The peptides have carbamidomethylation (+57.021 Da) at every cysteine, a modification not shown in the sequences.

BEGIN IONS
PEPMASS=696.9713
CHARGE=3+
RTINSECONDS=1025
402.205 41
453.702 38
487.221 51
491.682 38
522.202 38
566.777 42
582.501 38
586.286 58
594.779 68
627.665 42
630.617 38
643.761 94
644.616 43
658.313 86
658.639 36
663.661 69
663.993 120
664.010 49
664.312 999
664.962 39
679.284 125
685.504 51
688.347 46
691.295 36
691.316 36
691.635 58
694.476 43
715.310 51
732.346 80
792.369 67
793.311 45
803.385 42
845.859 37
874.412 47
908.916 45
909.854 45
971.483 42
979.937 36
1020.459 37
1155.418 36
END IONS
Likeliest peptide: TGSRPSS[Phospho]HGGGGPAAAEEEVR, 75%; alternatively TGSRPS[Phospho]SHGGGGPAAAEEEVR, 15%
From protein: Diacylglycerol O-acyltransferase 1 (DGAT1, O75907)
Taxon: Homo sapiens
Fragment matches (top candidate): 664.312 -> p-H3PO4+++, 679.284 -> b15++, 643.761 -> b14++, 732.346 -> y6, 594.779 -> b14-H3PO4++, 792.369 -> b8-H3PO4, 691.635 -> p-NH3+++ M+1, 586.286 -> b6, 715.310 -> y6-NH3, 874.412 -> y8, 908.916 -> b20-H3PO4++, 971.483 -> y9, 803.385 -> y7, 402.205 -> b4, 522.202 -> b11-H2O++, 453.702 -> b10-H3PO4++, 1020.459 -> b12-H3PO4, 691.295 -> p-NH3+++

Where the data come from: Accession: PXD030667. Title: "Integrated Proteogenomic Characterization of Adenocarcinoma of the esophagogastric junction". This one is from Homo sapiens. Proteolytic enzyme: trypsin. Instrument used: autoflex.